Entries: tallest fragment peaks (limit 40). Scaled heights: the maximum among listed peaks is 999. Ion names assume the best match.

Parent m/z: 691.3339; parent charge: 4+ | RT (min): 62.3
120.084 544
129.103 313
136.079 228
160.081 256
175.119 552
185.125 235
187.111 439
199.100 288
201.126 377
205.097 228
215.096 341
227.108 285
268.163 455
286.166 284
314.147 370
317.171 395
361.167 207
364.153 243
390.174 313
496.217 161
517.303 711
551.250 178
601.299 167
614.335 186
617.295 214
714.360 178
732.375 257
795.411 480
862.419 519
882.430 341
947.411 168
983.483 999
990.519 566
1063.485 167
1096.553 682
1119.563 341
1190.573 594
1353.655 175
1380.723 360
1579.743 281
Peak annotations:
m/z 120.084: F immonium
m/z 136.079: Y immonium
m/z 175.119: y1
m/z 205.097: a2
m/z 314.147: b3-H2O
m/z 364.153: internal EYA
m/z 714.360: y6-NH3
m/z 862.419: y7
m/z 990.519: y8
m/z 1096.553: b11
m/z 1119.563: y9
m/z 1190.573: y10
m/z 1353.655: y11
m/z 1579.743: y13
Hits:
  MTVASATSFSLSPEYAEKMNNEAKR (good)
Calculated mass: 2761.3051 Da
Mass error: +0.5 ppm
Explained intensity: 39%
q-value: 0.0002
Protein match: Acetyl-CoA hydrolase (Cgl2569, Q8NMK4)
Taxon: Corynebacterium glutamicum
Neutral mass: 2761.306 Da

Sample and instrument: The sample was prepared from Corynebacterium glutamicum ATCC 13032. Sample conditions: strain: ATCC 13032; genotype: wild type; material: cells; medium: glucose minimal medium; time: late exponential phase; treatment: regular iron; dose: 36 µM iron. Cleavage enzyme: trypsin. Analysis was carried out on TripleTOF 6600.